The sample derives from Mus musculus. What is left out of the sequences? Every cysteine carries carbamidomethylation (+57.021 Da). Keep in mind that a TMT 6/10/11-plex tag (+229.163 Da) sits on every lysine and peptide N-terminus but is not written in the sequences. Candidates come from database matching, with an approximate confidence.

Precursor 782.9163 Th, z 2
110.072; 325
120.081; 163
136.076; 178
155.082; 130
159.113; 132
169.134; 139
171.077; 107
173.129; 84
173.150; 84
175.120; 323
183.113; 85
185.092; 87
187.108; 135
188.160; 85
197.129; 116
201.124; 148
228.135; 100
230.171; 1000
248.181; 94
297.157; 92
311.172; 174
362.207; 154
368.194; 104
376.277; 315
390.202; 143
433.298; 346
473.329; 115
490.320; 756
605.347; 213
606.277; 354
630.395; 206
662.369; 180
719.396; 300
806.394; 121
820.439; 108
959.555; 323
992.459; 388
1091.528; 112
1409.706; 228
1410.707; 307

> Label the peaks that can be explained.
230.171 [intact tag]; 992.459 [b7]; 606.277 [b3]; 175.120 [y1]; 959.555 [y9]; 630.395 [y6]; 362.207 [a1]; 390.202 [b1]; 806.394 [b5]; 1091.528 [b8]

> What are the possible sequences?
CTN(+0.98)LSEGVLSVR, very strong, 99%

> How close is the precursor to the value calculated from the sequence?
Computed m/z 782.9138, giving +3.3 ppm error.

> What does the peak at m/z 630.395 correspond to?
m/z 630.395, ion y6, the last 6 residues (GVLSVR), charge 1+.

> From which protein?
Exostosin-2 (Ext2, P70428), residues 286 to 297.

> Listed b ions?
b1, b3, b5, b7 and b8.